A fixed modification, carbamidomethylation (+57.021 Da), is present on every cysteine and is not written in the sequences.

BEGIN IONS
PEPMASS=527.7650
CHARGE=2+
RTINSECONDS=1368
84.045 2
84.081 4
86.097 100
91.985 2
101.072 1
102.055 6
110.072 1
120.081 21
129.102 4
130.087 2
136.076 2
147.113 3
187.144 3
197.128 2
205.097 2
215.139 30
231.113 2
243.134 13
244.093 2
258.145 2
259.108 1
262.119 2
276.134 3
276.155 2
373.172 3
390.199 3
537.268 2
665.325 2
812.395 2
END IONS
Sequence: IEFGAFNEK - 99%
PTMs: none; Calculated monoisotopic mass: 1053.5131 Da; Explained intensity: 94%; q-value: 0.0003; Source protein: N-acetyl-D-glucosamine kinase (nagK, A0ABD4QU68); Protein positions: 12-20; Taxon: Vibrio anguillarum; Precursor neutral mass: 1053.515 Da; Stretches of unproven order: I1-E2, G4-A5
Ion assignments: 147.113 [y1 +K], 276.155 [y2 +E], 537.268 [y4 +FN], 812.395 [y7 +FGA], 243.134 [b2 +IE], 390.199 [b3 +F], 665.325 [b6 +GAF], 129.102 [y1-H2O], 130.087 [y1-NH3], 258.145 [y2-H2O], 373.172 [y3-NH3], 215.139 [a2], 205.097 [internal FG], 244.093 [internal NE], 262.119 [internal FN], 276.134 [internal FGA], 84.045 [E-H2O immonium], 84.081 [K-NH3 immonium], 86.097 [L/I immonium], 102.055 [E immonium], 120.081 [F immonium]

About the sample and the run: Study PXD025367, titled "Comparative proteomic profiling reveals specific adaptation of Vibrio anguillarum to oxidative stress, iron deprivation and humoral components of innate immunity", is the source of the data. This sample is of Vibrio anguillarum origin. Digested with trypsin. Spectra from Q Exactive, fragmentation method HCD.